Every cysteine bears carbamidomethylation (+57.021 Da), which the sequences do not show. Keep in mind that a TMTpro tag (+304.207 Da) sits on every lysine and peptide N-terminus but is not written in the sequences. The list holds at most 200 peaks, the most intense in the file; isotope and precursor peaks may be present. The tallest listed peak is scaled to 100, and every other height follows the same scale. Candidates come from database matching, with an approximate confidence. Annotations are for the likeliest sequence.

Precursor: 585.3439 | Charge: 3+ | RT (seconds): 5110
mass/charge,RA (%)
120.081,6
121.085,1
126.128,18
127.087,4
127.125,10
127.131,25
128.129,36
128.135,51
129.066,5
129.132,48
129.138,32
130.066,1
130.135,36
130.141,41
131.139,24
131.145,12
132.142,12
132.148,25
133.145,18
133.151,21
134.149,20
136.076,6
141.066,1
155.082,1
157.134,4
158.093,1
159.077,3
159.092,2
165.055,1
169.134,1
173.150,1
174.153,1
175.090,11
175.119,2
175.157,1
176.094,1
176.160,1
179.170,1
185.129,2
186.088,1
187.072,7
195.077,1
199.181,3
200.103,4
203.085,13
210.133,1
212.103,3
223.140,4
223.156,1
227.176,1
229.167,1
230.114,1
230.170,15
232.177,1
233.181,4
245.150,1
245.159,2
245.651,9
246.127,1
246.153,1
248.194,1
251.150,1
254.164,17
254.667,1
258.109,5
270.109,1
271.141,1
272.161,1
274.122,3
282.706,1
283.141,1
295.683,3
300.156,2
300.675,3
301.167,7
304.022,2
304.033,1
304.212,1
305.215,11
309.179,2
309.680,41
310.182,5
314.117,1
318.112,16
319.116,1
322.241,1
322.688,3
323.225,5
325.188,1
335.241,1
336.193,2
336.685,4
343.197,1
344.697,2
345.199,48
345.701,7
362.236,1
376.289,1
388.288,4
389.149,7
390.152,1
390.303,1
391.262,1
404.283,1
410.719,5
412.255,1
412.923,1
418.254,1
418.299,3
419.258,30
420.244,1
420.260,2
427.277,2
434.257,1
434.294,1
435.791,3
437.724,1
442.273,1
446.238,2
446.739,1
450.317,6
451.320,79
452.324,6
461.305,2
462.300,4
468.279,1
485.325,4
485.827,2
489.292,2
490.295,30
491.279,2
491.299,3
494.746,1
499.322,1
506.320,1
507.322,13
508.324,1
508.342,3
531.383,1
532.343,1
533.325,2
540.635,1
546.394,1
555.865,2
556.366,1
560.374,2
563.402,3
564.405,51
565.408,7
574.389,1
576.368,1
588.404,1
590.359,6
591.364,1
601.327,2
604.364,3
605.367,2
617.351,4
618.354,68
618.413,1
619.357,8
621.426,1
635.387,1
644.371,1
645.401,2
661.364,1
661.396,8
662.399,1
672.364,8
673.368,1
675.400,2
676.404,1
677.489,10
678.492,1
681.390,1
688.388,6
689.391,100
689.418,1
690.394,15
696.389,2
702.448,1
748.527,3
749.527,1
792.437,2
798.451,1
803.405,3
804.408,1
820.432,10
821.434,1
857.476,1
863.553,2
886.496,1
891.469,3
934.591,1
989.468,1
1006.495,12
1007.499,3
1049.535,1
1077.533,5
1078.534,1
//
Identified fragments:
m/z 126.13: reporter ion
m/z 127.13: reporter ion
m/z 127.13: reporter ion
m/z 128.13: reporter ion
m/z 128.14: reporter ion
m/z 129.13: reporter ion
m/z 129.14: reporter ion
m/z 130.14: reporter ion
m/z 130.14: reporter ion
m/z 131.14: reporter ion
m/z 131.15: reporter ion
m/z 132.14: reporter ion
m/z 132.15: reporter ion
m/z 133.15: reporter ion
m/z 133.15: reporter ion
m/z 134.15: reporter ion
m/z 157.13: internal-AL-CO
m/z 159.08: internal-AD-CO
m/z 175.09: internal-AM-CO
m/z 176.09: internal-AM-CO iso1
m/z 185.13: internal-AL
m/z 187.07: internal-AD
m/z 199.18: internal-LL-CO
m/z 200.10: internal-AQ
m/z 203.09: internal-AM
m/z 227.18: internal-LL
m/z 258.11: internal-ADA
m/z 271.14: internal-AQA
m/z 274.12: internal-AMA
m/z 282.71: y2^2
m/z 300.16: internal-DAL
m/z 305.22: cleaved tag
m/z 318.11: internal-MAD
m/z 319.12: internal-MAD iso1
m/z 389.15: internal-AMAD
m/z 390.15: internal-AMAD iso1
m/z 391.26: a1
m/z 419.26: b1
m/z 420.26: b1 iso1
m/z 434.29: y1-NH3
m/z 451.32: y1
m/z 452.32: y1 iso1
m/z 462.30: a2
m/z 490.30: b2
m/z 491.30: b2 iso1
m/z 546.39: y2-H2O
m/z 564.41: y2
m/z 565.41: y2 iso1
m/z 590.36: a3
m/z 591.36: a3 iso1
m/z 601.33: b3-NH3
m/z 618.35: b3
m/z 619.36: b3 iso1
m/z 661.40: a4
m/z 662.40: a4 iso1
m/z 672.36: b4-NH3
m/z 673.37: b4-NH3 iso1
m/z 677.49: y3
m/z 678.49: y3 iso1
m/z 689.39: b4
m/z 690.39: b4 iso1
m/z 748.53: y4
m/z 749.53: y4 iso1
m/z 792.44: a5
m/z 803.41: b5-NH3
m/z 804.41: b5-NH3 iso1
m/z 820.43: b5
m/z 821.43: b5 iso1
m/z 863.55: y5
m/z 891.47: b6
m/z 934.59: y6
m/z 989.47: b7-NH3
m/z 1006.50: b7
m/z 1007.50: b7 iso1
m/z 1049.54: a8
m/z 1077.53: b8
m/z 1078.53: b8 iso1
Interpretation: NAQAMADALLK (99%)
Molecular formula: C64[13C]14H134N16[15N]4O22S; Calculated mass: 1753.0053 Da; Bonds covered: 10 of 10; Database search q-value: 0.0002; Taxon: Rattus norvegicus; Measured neutral mass: 1753.010 Da; Residues the ladder does not order: none

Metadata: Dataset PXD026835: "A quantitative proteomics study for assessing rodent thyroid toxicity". Sample species: Rattus norvegicus. Experimental condition: strain: Wistar (RjHan:WI), male; material: liver; fraction: 1. The proteins had been digested by trypsin. Tandem mass spectra were obtained on Q Exactive HF by means of HCD fragmentation.